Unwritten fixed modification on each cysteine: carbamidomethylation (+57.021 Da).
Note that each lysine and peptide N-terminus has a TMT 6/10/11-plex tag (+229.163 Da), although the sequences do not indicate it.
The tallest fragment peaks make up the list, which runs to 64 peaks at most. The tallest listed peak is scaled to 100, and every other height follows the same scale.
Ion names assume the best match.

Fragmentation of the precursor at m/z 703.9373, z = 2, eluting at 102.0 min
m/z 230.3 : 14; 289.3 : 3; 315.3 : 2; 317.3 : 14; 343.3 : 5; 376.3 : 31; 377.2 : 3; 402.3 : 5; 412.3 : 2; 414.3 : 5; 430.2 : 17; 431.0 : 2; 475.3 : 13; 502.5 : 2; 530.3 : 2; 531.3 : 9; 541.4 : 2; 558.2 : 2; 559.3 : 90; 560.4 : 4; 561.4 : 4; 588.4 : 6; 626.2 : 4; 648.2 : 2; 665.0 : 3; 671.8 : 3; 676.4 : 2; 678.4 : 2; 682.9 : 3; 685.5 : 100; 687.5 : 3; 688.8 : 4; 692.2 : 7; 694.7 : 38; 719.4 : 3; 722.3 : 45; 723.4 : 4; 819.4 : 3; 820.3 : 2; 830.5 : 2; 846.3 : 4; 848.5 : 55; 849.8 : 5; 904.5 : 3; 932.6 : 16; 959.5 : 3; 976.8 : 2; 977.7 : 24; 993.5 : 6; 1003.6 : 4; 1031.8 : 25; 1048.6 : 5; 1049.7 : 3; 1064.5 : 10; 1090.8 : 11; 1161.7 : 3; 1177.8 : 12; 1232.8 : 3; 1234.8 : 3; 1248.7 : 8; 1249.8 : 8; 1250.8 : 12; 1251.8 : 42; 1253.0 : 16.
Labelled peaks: y1 = 376.3; y2 = 475.3; y3 = 588.4; y4 = 685.5; y4++ = 343.3; y5 = 848.5; y6 = 977.7; y7 = 1090.8; b1 = 317.3; b2 = 430.2; b3 = 559.3; b4 = 722.3; b5 = 819.4; b6 = 932.6; b7 = 1031.8; y5-H2O = 830.5; y6-H2O = 959.5; b2-H2O = 412.3; b3-H2O = 541.4; a1 = 289.3; a2 = 402.3; a3 = 531.3; a6 = 904.5; a7 = 1003.6; prec-H2O++ = 694.7; y1 13C = 377.2; b3 13C = 560.4; b4 13C = 723.4; b5 13C = 820.3
Proposed sequence: SLEYPLVK (prob. 0.99)
Molecular formula: C61[13C]8H113N11[15N]2O17; Calculated monoisotopic mass: 1405.8586 Da; Precursor mass error: +1.0 ppm; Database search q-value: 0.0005; Protein: Cleavage stimulation factor 50 kDa subunit (PAPYR_5772, A0ABQ8UK13); Residues: 90-97; Species: Paratrimastix pyriformis; Observed mass: 1405.860 Da; Order not shown by the fragments: none

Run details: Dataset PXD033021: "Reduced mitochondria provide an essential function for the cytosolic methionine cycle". Sample organism: Paratrimastix pyriformis. Conditions of this sample: material: cells; tmt channels: differential centrifugation subcellular fractions (LOPIT). The peptides come from proteins digested with trypsin. For these measurements the instrument was Orbitrap Fusion and fragmentation was done by CID. Fragment masses are of low resolution, good to about 0.5 m/z.